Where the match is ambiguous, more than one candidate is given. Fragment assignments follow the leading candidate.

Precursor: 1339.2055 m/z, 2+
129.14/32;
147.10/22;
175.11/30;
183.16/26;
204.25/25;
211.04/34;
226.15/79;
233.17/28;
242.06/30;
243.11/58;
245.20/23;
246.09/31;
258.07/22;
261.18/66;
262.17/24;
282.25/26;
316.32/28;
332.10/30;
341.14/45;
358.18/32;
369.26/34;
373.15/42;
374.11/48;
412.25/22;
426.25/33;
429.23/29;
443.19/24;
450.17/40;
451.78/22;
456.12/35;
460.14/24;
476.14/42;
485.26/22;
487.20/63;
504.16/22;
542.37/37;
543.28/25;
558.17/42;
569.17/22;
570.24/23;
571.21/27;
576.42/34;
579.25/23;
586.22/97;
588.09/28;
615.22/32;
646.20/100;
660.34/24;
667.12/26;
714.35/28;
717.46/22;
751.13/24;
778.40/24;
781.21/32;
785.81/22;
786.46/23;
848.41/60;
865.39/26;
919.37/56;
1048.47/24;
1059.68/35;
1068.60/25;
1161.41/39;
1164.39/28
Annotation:
147.10  y1 +K
204.25  y2 +G
374.11  y4 +LG
487.20  y5 +L
558.17  y6 +A
615.22  y7 +G
778.40  y8 +Y
1068.60  y20^2
332.10  b3 +FIA
429.23  b4 +P
542.37  b5 +L
786.46  b7 +PF
129.14  y1-18
717.46  y14-18^2
233.17  a2
243.11  y3-18 or b2-18
261.18  y3 or b2
Best candidate: FIAPLPFQNTPVVEAM[Oxidation]QYGALLGGK (0.99)
Chemical formula: C125H193N29O34S
Precursor mass error: -0.8 ppm
Intensity explained: 28%
Bonds covered: 11 of 24
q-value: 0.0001
Neutral mass: 2676.396 Da

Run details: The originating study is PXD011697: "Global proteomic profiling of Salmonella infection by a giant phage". This sample is of Salmonella phage SPN3US origin. The sample: material: cells; medium: M9CA medium with glucose. The digest was prepared with trypsin. Acquired on Orbitrap Fusion Lumos. Expect fragment mass errors of up to 0.5 m/z.